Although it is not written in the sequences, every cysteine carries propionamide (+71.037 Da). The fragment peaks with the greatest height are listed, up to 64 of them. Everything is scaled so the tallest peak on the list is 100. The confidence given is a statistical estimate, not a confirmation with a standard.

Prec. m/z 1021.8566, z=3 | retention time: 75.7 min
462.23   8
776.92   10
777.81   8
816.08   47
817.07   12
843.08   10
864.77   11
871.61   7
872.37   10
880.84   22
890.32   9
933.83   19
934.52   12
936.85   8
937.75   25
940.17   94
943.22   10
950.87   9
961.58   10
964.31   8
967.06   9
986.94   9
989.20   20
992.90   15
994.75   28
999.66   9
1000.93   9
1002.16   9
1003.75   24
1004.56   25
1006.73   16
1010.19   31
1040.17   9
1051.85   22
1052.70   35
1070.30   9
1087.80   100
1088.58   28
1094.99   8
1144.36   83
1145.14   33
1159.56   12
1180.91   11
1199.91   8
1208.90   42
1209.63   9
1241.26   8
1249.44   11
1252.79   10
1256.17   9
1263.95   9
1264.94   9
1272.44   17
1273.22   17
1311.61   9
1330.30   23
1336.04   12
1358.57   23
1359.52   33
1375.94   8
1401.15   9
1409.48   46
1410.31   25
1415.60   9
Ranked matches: {"VFTGDQELADDLEPQFVLDVEKLFPAK": 0.99}
Modified residues: none
Molecular formula: C141H215N31O45
Monoisotopic mass: 3062.5488 Da
Error: -0.3 ppm
Measured neutral mass: 3062.548 Da
What each peak is: 462.23 (y4), 816.08 (y14++), 871.61 (y15-H2O++), 872.37 (b8-H2O), 880.84 (y15++), 890.32 (b8), 936.85 (y16++), 940.17 (y25+++), 961.58 (b9), 994.75 (y17++), 1087.80 (y19++), 1144.36 (y20++), 1159.56 (y10), 1180.91 (b21++), 1199.91 (y21-H2O++), 1208.90 (y21++), 1330.30 (y23++), 1358.57 (y24++), 1409.48 (y25++)

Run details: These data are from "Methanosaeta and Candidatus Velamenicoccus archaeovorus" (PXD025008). Sample details: run type: fraction series; organism: Methanosaeta and Candidatus Velamenicoccus archaeovorus (enrichment culture); material: cells; medium: methanogenic medium with limonene as carbon source; fraction: gel slice 01. For digestion, trypsin was used. Spectra were acquired by CID fragmentation; the instrument was LTQ Orbitrap Velos. Fragment tolerance: 0.5 m/z.